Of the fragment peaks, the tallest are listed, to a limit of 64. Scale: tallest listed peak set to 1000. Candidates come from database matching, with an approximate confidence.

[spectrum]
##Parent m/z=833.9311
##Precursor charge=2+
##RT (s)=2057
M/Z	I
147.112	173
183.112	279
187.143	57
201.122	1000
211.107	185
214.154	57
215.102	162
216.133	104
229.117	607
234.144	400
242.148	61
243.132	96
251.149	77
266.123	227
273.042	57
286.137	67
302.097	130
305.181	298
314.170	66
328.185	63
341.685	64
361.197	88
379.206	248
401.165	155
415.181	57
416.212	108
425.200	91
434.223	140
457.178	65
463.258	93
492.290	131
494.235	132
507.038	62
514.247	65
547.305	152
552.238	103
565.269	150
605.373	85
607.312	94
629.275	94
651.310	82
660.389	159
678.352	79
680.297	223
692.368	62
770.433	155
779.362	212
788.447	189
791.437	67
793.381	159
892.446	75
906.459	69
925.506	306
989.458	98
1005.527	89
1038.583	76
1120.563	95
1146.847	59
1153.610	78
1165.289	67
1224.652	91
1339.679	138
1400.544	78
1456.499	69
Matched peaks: 147.112: y1 +K | 234.144: y2 +S | 305.181: y3 +A | 434.223: y4 +E | 547.305: y5 +I | 660.389: y6 +I | 788.447: y7 +Q | 925.506: y8 +H | 463.258: y8++ | 1038.583: y9 +I | 1153.610: y10 +D | 1224.652: y11 +A | 1339.679: y12 +D | 229.117: b2 +EV | 328.185: b3 +V | 514.247: b5 +DA | 629.275: b6 +D | 1120.563: b10 | 216.133: y2-H2O | 416.212: y4-H2O | 770.433: y7-H2O | 211.107: b2-H2O | 425.200: b4-H2O | 989.458: b9-H2O | 201.122: a2 | 214.154: int QI-CO | 215.102: int VD | 242.148: int QI | 243.132: int IE | 251.149: int IH | 266.123: int HQ | 286.137: int VDA | 302.097: int DAD | 314.170: int VVD | 379.206: int IHQ | 401.165: int VDAD | 415.181: int DADI | 492.290: int IHQI | 494.235: int DIHQ
Plausible peptides:
* EVVDADIHQIIEASK | 99%
Formula: C72H119N19O26 | Protein match: 2-isopropylmalate synthase (Fjoh_2865, A5FFY8) | Residues: 371-385 | Organism: Flavobacterium johnsoniae | Measured neutral mass: 1665.848 Da | Residues the ladder does not order: E1-V2

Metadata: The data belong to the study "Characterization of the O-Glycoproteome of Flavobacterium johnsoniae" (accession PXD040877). The sample under study is from Flavobacterium johnsoniae UW101. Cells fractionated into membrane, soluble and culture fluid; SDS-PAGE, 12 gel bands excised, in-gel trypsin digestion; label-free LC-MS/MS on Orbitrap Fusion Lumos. The sample: strain: UW101; material: soluble fraction; extract: SDS-PAGE gel bands, trypsin digest. Enzyme: trypsin. Data acquired on Orbitrap Fusion Lumos.